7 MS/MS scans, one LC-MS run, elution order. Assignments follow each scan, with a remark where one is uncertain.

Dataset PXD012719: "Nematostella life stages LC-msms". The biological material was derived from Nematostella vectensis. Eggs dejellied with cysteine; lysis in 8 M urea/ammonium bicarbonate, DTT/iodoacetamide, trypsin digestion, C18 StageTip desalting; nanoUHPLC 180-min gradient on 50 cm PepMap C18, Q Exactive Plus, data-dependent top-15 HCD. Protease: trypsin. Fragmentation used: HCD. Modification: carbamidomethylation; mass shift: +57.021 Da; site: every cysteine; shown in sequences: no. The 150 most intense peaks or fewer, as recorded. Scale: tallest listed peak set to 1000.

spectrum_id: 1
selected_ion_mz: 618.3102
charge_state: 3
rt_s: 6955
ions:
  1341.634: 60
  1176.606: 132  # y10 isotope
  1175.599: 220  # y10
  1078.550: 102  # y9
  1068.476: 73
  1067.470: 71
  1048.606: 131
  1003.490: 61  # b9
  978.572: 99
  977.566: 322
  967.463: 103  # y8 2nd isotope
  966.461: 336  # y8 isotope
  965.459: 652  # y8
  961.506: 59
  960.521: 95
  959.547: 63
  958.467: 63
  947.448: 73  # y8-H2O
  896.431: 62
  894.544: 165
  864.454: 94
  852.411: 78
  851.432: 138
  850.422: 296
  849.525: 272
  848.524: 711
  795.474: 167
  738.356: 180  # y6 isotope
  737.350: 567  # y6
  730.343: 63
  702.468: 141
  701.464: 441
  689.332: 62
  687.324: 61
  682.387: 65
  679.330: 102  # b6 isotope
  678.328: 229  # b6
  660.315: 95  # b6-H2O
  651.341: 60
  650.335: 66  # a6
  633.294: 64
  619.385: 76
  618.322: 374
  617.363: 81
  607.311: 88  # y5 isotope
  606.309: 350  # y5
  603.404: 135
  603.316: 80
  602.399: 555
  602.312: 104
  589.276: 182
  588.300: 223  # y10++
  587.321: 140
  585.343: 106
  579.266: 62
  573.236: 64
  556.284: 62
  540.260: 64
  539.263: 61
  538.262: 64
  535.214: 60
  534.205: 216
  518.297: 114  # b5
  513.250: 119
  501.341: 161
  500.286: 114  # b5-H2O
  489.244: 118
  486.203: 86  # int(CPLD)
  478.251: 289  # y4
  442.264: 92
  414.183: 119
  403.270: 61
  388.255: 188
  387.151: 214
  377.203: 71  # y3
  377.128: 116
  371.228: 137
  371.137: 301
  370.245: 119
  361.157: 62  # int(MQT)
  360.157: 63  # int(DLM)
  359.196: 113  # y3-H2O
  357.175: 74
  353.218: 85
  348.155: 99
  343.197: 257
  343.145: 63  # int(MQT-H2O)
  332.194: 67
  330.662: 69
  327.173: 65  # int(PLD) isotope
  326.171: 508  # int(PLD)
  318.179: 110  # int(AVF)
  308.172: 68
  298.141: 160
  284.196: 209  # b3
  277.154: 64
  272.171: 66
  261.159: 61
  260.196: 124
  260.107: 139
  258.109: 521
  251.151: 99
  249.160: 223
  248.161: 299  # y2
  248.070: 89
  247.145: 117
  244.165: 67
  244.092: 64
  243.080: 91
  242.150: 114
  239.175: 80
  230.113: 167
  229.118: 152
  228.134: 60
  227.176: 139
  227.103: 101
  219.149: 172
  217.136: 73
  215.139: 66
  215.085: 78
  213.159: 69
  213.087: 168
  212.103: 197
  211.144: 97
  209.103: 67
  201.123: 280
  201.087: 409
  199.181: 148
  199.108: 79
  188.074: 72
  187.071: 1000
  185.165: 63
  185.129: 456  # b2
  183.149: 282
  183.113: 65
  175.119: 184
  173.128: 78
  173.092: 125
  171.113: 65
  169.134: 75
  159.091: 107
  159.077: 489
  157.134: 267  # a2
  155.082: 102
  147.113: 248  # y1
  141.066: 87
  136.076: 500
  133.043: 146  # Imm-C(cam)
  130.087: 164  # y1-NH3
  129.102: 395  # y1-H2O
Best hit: IAVFSCPLDLMQTETK - near certain
Theoretical neutral mass: 1851.9111 Da
Share of listed intensity explained: 31%

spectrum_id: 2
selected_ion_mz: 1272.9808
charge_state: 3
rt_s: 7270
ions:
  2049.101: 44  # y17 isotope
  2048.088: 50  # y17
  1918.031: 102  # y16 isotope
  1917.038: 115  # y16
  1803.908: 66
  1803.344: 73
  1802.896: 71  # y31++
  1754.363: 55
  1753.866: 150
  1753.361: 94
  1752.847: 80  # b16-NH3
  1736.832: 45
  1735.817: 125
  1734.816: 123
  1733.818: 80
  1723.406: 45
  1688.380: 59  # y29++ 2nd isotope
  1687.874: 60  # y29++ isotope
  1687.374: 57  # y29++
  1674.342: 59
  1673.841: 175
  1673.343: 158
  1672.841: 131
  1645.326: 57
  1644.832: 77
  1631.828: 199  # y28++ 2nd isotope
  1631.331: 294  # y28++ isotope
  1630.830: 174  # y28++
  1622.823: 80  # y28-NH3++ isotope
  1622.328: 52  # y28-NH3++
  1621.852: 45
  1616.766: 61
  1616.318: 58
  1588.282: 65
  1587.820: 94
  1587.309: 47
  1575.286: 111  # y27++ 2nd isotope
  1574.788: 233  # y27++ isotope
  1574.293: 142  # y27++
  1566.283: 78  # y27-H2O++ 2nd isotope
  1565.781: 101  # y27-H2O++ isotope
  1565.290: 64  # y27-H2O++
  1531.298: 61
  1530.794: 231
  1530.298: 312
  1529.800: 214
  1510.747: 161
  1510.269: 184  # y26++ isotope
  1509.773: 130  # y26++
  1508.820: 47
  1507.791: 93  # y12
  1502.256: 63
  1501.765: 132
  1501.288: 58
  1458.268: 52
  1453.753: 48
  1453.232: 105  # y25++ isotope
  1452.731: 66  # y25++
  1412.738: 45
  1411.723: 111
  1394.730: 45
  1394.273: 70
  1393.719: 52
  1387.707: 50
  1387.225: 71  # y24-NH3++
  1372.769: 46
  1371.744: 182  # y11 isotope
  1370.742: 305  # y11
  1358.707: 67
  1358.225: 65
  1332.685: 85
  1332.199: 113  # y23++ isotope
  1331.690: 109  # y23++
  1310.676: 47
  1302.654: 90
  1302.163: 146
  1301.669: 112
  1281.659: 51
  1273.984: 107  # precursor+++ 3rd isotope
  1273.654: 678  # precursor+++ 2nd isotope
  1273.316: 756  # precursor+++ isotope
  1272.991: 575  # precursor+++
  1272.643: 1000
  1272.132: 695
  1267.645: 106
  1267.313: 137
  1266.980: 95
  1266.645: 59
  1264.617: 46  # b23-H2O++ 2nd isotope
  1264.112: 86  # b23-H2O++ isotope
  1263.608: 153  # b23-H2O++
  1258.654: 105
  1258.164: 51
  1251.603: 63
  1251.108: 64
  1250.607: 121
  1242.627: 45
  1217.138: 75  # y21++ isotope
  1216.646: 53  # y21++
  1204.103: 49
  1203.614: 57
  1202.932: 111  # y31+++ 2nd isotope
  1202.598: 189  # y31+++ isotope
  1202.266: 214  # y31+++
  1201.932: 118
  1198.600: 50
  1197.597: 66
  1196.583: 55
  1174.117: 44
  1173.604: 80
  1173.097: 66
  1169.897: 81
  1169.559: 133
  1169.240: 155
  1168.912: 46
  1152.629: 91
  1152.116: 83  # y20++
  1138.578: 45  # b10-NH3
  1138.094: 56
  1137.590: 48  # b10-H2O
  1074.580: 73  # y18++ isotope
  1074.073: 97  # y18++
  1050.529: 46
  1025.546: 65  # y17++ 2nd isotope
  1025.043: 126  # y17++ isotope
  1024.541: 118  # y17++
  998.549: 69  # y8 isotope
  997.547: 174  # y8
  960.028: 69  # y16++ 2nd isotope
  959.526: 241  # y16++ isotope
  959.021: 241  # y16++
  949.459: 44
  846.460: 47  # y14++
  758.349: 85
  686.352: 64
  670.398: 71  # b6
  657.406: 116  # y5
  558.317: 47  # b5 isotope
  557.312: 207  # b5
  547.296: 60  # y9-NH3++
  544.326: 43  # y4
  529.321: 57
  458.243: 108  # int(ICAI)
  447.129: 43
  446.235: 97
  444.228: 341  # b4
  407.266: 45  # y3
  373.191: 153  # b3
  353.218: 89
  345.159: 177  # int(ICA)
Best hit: VICAILENNQTEEGVVMPQALHPYLPQDLHFLK - near certain
Theoretical neutral mass: 3815.9379 Da
Share of listed intensity explained: 52%

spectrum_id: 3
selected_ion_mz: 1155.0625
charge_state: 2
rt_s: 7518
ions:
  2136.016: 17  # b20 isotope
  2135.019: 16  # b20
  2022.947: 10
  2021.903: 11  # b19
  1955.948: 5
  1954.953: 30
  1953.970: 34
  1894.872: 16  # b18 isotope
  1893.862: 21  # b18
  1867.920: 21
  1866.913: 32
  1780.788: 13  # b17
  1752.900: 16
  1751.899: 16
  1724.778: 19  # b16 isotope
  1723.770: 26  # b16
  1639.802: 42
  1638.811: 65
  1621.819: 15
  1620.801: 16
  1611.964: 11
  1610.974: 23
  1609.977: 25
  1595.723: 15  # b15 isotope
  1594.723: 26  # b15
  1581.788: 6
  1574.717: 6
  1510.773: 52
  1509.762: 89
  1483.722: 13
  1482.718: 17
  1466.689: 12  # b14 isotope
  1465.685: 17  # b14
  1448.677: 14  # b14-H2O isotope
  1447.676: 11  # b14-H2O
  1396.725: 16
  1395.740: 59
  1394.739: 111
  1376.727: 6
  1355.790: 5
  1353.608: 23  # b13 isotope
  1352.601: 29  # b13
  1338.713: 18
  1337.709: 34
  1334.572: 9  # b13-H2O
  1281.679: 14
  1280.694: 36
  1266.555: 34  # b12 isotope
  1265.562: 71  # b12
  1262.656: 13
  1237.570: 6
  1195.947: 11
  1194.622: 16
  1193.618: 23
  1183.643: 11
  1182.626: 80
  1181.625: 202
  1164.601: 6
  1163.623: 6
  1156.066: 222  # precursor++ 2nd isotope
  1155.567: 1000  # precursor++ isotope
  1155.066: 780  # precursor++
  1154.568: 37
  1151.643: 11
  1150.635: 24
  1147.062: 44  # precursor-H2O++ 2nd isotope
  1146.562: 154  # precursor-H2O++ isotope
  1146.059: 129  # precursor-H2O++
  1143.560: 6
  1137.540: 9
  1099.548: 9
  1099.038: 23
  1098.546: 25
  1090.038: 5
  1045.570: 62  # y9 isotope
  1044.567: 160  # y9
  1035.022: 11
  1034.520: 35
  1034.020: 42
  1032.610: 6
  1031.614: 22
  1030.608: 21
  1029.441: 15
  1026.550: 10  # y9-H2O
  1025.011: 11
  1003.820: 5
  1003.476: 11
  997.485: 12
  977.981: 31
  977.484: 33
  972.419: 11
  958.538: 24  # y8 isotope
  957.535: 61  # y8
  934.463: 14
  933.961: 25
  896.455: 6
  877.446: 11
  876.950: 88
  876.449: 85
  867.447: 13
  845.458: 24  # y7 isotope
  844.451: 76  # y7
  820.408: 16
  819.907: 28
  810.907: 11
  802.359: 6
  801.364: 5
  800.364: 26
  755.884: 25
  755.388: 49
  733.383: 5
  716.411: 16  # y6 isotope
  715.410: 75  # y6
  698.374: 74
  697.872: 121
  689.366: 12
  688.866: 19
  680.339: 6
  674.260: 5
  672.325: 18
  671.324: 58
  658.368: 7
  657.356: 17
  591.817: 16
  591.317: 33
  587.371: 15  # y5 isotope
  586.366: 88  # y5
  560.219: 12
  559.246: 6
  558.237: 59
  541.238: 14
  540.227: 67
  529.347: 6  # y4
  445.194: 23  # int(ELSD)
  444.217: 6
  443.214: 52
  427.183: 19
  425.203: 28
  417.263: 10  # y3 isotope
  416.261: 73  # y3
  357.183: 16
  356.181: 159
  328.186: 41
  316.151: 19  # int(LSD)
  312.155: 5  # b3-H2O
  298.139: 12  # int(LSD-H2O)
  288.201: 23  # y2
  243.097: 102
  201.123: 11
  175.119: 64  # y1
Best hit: SELSDLEDGGVYSLEEGIQIR - likely; SELDSLEDGGVYSLEEGIQIR - long shot
Two adjacent residues could be the other way round.

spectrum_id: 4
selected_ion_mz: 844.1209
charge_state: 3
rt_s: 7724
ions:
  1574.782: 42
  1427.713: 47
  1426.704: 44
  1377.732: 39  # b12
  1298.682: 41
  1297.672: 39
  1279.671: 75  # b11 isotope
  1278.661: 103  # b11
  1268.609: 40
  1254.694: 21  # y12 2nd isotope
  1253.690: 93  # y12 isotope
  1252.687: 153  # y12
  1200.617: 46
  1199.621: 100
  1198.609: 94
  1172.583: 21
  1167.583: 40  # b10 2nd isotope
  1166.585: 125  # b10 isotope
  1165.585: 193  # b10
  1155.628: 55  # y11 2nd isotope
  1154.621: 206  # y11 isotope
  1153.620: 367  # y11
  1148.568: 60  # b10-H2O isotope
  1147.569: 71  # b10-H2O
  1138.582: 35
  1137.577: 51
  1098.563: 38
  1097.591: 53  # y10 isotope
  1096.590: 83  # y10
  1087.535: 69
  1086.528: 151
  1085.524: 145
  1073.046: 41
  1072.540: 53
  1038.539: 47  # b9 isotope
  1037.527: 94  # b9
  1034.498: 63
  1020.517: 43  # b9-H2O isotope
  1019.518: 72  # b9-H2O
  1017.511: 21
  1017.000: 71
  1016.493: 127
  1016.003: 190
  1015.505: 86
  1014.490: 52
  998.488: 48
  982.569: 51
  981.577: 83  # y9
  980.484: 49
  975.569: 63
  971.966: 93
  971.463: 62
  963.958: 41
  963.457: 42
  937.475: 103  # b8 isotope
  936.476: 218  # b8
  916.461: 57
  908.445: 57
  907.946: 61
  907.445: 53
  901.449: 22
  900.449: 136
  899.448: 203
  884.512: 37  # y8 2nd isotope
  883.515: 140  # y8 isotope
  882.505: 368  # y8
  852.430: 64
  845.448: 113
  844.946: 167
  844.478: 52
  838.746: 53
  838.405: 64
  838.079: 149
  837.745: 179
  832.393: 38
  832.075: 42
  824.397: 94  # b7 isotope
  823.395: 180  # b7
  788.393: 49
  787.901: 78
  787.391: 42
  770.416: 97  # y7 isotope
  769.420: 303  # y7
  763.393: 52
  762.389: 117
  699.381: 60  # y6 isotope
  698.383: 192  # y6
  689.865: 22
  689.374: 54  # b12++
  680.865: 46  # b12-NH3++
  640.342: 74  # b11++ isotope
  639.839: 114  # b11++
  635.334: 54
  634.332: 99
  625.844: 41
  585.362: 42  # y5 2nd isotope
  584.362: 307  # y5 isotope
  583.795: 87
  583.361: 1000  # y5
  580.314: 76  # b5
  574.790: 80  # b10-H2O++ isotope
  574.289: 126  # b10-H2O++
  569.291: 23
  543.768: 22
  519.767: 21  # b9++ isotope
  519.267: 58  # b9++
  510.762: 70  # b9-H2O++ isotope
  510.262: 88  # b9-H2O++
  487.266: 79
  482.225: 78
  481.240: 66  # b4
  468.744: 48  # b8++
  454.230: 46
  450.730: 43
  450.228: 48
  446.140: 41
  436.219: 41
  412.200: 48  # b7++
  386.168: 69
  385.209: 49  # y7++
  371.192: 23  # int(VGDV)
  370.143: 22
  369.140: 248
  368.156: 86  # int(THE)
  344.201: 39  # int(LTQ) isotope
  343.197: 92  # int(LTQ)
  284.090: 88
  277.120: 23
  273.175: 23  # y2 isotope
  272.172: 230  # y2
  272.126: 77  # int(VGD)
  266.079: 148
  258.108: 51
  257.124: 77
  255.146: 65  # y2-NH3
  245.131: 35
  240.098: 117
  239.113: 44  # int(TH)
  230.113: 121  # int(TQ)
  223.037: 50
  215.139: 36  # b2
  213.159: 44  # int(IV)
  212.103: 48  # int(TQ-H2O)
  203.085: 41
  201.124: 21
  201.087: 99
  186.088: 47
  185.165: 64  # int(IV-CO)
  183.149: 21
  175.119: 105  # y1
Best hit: ITHEVNELTQIVGDVIADPTLPR - near certain
Theoretical neutral mass: 2529.3439 Da
Share of listed intensity explained: 55%

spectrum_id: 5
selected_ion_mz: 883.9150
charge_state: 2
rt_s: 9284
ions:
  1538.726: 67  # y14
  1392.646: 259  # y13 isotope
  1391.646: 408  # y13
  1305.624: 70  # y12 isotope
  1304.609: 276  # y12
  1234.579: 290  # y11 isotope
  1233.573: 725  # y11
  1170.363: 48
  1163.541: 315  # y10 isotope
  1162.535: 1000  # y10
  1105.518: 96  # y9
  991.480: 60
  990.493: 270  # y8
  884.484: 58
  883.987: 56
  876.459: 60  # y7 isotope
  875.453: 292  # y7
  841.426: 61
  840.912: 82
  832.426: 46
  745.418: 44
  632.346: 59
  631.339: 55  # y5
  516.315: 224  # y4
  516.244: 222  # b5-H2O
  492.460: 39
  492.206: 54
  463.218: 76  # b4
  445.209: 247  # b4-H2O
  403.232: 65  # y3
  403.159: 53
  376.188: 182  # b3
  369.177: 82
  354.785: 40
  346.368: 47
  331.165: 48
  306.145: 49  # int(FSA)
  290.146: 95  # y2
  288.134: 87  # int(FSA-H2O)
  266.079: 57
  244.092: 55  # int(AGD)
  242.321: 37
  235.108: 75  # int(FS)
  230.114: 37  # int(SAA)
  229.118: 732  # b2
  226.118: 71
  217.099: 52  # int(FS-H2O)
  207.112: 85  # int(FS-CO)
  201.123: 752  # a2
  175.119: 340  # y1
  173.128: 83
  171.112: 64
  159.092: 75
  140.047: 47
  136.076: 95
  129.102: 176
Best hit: DIFSAAGDDMLDLLDR - near certain
Theoretical neutral mass: 1765.8193 Da
Share of listed intensity explained: 83%

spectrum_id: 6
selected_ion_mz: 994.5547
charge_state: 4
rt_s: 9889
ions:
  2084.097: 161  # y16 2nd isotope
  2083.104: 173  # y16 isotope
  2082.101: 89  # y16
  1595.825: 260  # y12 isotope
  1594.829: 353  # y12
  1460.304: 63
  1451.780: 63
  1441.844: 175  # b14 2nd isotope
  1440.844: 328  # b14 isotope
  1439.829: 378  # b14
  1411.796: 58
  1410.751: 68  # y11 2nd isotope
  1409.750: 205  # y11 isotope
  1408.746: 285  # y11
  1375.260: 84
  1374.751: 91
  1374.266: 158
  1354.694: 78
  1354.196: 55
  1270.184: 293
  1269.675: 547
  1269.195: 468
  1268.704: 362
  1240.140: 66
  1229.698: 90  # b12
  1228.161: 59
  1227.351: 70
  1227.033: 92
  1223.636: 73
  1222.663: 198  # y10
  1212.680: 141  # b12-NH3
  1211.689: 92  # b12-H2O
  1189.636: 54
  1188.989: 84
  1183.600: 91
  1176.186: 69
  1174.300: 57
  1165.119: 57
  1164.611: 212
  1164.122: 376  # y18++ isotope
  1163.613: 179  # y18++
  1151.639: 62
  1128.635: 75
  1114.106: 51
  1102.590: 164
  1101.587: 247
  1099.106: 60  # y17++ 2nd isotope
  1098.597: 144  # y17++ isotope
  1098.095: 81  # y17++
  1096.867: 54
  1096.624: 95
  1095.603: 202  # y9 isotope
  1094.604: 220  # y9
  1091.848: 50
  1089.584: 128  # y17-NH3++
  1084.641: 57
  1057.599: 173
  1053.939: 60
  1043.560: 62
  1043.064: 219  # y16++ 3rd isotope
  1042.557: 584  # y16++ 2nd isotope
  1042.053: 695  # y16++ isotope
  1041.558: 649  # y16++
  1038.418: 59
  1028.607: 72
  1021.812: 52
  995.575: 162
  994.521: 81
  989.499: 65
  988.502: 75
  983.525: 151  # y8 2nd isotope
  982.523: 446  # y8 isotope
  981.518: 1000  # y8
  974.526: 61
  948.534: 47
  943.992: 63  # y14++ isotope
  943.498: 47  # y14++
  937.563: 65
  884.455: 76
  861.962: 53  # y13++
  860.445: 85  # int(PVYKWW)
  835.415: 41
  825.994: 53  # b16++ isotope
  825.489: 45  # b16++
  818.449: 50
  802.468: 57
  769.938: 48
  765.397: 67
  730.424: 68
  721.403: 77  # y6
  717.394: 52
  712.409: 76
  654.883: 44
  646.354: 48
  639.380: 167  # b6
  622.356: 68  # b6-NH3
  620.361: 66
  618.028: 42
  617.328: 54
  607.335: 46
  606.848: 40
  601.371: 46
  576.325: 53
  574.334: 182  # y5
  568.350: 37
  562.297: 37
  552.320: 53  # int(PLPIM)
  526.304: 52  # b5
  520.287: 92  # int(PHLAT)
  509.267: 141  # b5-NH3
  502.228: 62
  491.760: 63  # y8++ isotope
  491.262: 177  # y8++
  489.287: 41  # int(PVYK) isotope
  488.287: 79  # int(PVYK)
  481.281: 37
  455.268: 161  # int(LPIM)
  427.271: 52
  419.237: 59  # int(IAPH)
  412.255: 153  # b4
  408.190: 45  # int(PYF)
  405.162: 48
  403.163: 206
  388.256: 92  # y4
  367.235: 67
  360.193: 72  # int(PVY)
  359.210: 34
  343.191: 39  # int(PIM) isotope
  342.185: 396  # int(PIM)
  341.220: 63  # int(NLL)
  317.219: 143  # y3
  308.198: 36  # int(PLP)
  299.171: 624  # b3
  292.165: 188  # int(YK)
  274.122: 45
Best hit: ANLLNIAPHLATPLPIMLPVYKWWQLPYFWAGIK - near certain
Theoretical neutral mass: 3974.1837 Da
Share of listed intensity explained: 63%

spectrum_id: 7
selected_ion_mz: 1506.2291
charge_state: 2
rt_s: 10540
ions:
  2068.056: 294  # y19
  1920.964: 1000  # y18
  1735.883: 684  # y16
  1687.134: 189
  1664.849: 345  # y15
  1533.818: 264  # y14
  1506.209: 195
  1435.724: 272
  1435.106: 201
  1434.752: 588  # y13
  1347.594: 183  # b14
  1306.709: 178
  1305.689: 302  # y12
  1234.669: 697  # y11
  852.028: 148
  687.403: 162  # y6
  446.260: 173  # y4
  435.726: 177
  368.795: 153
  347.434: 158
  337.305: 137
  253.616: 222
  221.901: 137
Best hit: GGQDLGDTSLFGQAMVEAGETFLQLAEVK - very likely
Theoretical neutral mass: 3010.4594 Da
Share of listed intensity explained: 68%